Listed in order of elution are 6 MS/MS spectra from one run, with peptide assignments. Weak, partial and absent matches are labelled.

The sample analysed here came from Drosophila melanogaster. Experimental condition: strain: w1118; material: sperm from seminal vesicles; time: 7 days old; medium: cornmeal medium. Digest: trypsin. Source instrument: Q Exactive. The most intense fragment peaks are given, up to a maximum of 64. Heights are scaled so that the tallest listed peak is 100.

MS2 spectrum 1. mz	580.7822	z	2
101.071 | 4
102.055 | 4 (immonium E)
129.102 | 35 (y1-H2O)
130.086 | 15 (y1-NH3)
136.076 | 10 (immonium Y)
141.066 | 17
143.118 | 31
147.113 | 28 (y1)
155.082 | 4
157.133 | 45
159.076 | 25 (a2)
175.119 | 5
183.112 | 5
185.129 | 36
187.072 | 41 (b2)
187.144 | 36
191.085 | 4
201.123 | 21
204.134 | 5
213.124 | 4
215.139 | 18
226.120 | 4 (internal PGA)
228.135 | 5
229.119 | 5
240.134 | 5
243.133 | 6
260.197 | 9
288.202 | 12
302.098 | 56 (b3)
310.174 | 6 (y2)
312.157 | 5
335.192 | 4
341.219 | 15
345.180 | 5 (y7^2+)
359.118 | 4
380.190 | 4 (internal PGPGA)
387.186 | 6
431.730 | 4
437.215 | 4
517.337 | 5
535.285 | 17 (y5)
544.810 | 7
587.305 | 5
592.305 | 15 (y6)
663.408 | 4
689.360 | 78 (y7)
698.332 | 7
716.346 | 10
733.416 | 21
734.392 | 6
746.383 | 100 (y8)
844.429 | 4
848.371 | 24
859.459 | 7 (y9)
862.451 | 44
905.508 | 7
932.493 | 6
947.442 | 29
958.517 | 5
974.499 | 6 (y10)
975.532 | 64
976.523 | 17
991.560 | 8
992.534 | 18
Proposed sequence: GEDLGPGPGAYK
Posterior probability: 0.99

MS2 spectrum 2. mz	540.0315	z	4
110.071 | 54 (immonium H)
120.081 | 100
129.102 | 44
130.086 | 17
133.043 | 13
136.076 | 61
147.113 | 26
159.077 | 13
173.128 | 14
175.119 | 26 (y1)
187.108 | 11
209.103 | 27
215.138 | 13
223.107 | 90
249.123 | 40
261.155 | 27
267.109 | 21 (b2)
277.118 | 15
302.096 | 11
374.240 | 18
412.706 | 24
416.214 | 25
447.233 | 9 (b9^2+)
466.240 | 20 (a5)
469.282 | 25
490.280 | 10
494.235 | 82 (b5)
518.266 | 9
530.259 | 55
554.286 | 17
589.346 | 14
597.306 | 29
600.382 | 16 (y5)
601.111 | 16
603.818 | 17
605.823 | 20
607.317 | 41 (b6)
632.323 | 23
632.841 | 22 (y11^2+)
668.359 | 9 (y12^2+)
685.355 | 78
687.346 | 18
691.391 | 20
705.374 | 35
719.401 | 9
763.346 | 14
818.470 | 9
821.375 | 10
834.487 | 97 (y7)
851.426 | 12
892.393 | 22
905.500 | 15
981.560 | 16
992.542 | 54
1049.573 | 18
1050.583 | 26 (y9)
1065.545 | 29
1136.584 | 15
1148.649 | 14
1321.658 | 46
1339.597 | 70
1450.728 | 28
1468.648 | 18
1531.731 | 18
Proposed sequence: HEAGVITNADVTN[+0.9840]PHQVVVR
Posterior probability: 0.75

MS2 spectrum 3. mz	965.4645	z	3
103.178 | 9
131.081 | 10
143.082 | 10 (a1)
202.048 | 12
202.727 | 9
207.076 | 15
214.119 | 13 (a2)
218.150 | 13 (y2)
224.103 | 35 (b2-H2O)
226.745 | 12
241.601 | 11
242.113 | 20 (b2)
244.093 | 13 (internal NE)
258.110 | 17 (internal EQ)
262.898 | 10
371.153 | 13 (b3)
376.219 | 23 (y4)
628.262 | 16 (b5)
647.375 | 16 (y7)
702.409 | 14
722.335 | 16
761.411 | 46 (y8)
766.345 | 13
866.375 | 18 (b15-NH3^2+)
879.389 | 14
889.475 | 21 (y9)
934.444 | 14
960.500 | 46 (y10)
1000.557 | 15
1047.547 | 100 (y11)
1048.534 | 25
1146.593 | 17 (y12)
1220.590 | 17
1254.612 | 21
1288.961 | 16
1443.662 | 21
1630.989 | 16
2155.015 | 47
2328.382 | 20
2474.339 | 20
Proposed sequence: [+42.0106]-QAEQELADAHEQLNEVSAQNASISAAK
Posterior probability: 0.40

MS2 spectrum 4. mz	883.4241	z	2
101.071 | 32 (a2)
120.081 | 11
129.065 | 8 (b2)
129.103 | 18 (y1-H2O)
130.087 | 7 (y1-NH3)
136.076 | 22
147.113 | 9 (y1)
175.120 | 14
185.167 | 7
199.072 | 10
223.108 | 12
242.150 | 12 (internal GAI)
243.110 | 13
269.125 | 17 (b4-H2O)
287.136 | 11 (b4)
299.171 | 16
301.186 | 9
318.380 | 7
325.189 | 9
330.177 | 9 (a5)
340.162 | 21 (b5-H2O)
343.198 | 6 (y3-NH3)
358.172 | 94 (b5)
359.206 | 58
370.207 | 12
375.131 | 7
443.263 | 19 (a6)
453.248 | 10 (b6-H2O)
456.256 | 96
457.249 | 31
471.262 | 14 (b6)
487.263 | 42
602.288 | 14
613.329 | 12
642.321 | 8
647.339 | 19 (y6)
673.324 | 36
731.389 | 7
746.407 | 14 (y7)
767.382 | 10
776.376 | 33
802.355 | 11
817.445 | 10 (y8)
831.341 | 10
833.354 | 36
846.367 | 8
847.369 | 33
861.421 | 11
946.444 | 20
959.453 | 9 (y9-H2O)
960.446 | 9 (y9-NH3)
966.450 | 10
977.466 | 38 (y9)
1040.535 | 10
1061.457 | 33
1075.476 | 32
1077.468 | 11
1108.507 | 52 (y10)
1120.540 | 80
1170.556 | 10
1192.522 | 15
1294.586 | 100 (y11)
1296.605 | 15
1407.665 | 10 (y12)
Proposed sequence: GATGAIWMC[+57.0215]AVTDANVK picked at isotope +1
Posterior probability: 0.99

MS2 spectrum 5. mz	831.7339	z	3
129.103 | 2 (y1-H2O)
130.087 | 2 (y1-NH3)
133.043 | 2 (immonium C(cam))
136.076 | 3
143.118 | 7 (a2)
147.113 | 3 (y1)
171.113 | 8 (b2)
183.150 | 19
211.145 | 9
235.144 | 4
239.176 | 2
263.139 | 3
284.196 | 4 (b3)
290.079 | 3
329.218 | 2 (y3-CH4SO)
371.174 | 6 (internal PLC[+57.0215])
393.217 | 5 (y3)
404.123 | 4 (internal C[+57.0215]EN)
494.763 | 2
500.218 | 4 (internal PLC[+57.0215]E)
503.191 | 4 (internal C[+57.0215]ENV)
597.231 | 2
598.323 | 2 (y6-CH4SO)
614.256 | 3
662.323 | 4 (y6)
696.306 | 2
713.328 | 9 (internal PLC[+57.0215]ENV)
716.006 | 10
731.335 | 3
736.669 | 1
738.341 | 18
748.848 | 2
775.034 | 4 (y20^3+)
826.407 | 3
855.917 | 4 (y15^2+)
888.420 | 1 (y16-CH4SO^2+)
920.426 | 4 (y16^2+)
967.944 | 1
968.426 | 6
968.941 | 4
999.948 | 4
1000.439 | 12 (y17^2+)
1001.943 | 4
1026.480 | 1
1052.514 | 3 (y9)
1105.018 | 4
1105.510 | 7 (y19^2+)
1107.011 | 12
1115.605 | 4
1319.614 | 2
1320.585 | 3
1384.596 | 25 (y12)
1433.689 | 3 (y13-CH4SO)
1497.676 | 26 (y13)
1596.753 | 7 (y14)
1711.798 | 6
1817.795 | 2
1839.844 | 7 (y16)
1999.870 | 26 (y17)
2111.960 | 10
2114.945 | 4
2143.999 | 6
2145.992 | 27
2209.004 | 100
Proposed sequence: GLIPLC[+57.0215]ENVIGC[+57.0215]N[+0.9840]SFRPGDM[+15.9949]VK
Posterior probability: 0.90
Other possibilities: GLIPLC[+57.0215]ENVIGC[+57.0215]N[+0.9840]SFRP[+15.9949]GDMVK [0.05]
Positional isomers that this scan does not fully resolve.

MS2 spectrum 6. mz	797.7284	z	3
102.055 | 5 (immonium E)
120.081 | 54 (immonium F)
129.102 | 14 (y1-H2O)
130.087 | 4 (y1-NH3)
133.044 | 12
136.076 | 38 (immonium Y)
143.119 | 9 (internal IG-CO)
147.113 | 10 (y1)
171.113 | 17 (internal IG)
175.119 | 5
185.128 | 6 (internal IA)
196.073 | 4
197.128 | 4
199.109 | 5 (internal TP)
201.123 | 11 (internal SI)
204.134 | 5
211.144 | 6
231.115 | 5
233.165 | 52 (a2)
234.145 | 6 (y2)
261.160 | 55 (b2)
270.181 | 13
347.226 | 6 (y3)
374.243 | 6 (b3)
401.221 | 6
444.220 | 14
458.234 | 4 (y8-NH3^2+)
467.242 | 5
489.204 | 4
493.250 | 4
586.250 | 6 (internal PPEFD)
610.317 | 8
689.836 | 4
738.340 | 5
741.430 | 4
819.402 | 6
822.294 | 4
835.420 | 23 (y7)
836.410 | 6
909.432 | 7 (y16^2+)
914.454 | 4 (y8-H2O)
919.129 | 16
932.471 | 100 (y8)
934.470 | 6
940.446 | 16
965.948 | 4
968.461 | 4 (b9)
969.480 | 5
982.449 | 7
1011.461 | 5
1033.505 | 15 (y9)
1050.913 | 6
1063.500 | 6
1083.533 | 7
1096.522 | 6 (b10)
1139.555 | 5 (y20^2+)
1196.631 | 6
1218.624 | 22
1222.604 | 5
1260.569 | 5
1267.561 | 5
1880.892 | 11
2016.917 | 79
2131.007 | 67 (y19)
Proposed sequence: LFIAESIGDQYVTPPEFDISK with a sodium ion in place of a proton (+21.982 Da); the site is not settled
Posterior probability: 0.90